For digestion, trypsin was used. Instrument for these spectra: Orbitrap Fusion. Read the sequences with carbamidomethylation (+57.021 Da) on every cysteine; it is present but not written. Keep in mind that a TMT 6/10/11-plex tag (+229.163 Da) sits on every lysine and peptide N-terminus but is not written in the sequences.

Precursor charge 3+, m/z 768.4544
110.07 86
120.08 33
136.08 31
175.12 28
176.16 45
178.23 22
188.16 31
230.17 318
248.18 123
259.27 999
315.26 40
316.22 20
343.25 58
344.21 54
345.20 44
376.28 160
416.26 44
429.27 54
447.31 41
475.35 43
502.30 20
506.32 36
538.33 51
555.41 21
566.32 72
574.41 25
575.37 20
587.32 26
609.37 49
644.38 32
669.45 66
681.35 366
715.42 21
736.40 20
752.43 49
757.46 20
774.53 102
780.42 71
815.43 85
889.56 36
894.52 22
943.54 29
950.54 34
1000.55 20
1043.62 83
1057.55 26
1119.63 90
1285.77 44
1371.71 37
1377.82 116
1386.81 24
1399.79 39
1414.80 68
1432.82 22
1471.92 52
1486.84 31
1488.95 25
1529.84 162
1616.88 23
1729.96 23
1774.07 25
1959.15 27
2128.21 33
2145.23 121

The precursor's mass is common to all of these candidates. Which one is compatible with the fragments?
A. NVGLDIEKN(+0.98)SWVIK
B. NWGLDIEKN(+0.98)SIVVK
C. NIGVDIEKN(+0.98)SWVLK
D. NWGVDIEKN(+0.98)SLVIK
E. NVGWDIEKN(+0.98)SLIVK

B

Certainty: 0.99
Explained peaks: 376.28 -> y1+; 475.35 -> y2+; 574.41 -> y3+; 774.53 -> y5+; 889.56 -> y6+; 1488.95 -> y9+; 1774.07 -> y12+; 344.21 -> b1+; 587.32 -> b3+; 815.43 -> b5+; 1057.55 -> b7+; 1529.84 -> b9+; 1616.88 -> b10+; 1729.96 -> b11+; 1471.92 -> y9-NH3+; 316.22 -> a1+; 502.30 -> a2+; 715.42 -> int DIEK; 230.17 -> tag ion